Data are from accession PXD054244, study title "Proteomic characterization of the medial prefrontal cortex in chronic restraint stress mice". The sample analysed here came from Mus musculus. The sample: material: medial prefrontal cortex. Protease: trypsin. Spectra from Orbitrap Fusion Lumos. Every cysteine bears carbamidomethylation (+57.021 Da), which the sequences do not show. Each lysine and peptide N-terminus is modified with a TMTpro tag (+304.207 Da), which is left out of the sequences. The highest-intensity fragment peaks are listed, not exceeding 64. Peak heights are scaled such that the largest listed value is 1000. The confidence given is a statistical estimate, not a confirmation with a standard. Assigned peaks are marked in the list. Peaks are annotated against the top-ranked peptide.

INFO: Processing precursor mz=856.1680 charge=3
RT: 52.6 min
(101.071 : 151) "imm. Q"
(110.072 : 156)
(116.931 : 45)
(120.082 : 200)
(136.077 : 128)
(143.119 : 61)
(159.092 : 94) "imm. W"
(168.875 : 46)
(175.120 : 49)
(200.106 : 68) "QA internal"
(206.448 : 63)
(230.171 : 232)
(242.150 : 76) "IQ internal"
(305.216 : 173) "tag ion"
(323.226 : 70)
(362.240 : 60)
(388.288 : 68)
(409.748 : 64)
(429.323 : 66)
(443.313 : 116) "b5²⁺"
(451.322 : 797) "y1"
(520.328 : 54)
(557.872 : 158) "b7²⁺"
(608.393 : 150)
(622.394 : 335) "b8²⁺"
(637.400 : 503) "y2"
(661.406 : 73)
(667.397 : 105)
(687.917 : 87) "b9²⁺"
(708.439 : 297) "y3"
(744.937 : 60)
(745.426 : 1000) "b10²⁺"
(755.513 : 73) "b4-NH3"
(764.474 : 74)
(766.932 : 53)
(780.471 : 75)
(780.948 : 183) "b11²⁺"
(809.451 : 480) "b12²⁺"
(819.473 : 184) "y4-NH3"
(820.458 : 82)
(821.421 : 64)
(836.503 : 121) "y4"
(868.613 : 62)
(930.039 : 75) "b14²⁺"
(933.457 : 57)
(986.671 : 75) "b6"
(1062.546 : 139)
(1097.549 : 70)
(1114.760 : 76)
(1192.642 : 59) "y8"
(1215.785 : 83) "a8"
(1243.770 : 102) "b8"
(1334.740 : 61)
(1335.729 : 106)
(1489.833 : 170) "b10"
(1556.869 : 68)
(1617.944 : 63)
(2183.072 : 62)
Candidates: {"RVVLLTQEMDAGIQAWK": "confident"}
Chemical formula: C103[13C]14H194N26[15N]4O31S | Protein: Large ribosomal subunit protein mL52 (Mrpl52, Q9D0Y8) | Location: 75-91 | Taxon: Mus musculus